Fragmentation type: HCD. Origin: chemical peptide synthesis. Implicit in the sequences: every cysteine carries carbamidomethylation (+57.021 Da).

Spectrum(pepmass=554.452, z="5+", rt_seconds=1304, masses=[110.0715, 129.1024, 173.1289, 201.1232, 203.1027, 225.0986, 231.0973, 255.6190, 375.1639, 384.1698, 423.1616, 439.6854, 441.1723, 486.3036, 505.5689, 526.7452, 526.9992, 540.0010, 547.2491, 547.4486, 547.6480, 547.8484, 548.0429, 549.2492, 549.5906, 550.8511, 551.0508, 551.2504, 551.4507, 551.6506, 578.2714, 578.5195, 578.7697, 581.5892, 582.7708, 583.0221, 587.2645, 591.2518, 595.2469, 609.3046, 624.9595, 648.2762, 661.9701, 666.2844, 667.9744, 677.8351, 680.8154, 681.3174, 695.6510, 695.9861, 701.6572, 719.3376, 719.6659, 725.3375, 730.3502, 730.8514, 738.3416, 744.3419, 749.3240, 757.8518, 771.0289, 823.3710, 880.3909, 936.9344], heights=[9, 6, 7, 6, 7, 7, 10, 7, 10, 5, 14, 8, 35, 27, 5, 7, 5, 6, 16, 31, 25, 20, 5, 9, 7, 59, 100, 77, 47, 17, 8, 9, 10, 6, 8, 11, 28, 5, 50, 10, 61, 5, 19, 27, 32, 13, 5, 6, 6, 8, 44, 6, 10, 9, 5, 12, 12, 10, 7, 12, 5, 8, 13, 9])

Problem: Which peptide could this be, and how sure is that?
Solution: HSESPGATELNMCHSNCQNKPTLR
Match probability: 99%
Other candidates: -

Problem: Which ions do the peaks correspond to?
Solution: {"imm. H": 110.0715, "int(TE-CO)": 203.1027, "b2": 225.0986, "int(TE)": 231.0973, "b8-H2O^2+": 375.1639, "b8^2+": 384.1698, "b4-H2O": 423.1616, "b9-H2O^2+": 439.6854, "b4": 441.1723, "y4": 486.3036, "y12^3+": 505.5689, "y13^3+": 549.2492, "precursor-H2O^5+": 550.8511, "precursor-NH3^5+": 551.0508, "precursor-NH3^5+ isotope": 551.2504, "precursor-NH3^5+ 2nd isotope": 551.4507, "precursor-NH3^5+ 3rd isotope": 551.6506, "y14^3+": 587.2645, "b6": 595.2469, "y10^2+": 609.3046, "y15^3+": 624.9595, "b7-H2O": 648.2762, "b7": 666.2844, "y16^3+": 667.9744, "y11^2+": 677.8351, "y17^3+": 701.6572, "y18^3+": 725.3375, "y19^3+": 744.3419, "b8-H2O": 749.3240, "y12^2+": 757.8518, "y13^2+": 823.3710, "y14^2+": 880.3909, "y15^2+": 936.9344}

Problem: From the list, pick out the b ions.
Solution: b2, b4, b6, b7 and b8.

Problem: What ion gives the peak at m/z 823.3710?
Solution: The ion at m/z 823.3710 is y13^2+, corresponding to the last 13 residues (MCHSNCQNKPTLR), charge 2+.